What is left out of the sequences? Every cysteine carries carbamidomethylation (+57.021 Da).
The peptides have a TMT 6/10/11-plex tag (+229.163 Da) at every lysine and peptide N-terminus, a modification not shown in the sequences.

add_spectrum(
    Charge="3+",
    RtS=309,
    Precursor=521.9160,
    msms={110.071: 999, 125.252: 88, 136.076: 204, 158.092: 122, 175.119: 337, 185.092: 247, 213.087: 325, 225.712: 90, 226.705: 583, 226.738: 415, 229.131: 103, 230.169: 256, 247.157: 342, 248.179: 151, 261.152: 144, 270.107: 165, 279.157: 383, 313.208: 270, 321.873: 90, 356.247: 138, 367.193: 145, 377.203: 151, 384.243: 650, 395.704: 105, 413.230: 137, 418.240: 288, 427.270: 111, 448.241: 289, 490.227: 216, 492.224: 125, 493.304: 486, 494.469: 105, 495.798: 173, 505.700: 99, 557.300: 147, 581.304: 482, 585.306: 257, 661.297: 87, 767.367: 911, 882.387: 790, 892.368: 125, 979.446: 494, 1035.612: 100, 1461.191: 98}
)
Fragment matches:
| m/z | ion |
|---|---|
| 175.119 | y1+ |
| 418.240 | y4+ |
| 581.304 | y5+ |
| 767.367 | y7+ |
| 882.387 | y8+ |
| 979.446 | y9+ |
| 490.227 | y9++ |
| 377.203 | b1+ |
| 448.241 | b2+ |
| 585.306 | b3+ |
| 492.224 | b7++ |
| 158.092 | y1-NH3+ |
| 229.131 | y2-NH3+ |
| 384.243 | b2-CH4SO+ |
| 557.300 | a3+ |
| 185.092 | internal PD-CO |
| 213.087 | internal PD |
| 270.107 | internal PDG |
| 110.071 | imm. H |
| 136.076 | imm. Y |
| 230.169 | tag ion |
Top candidate: M[Oxidation]AHPDGEYATAR, probability 0.99
Mass error: -5.7 ppm
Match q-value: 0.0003
Residues the ladder does not order: G6-E7, A9-A11

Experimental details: Biological source: Arabidopsis thaliana. Sample details: material: whole seedlings. The enzyme used for digestion was trypsin. Setup: Q Exactive, HCD.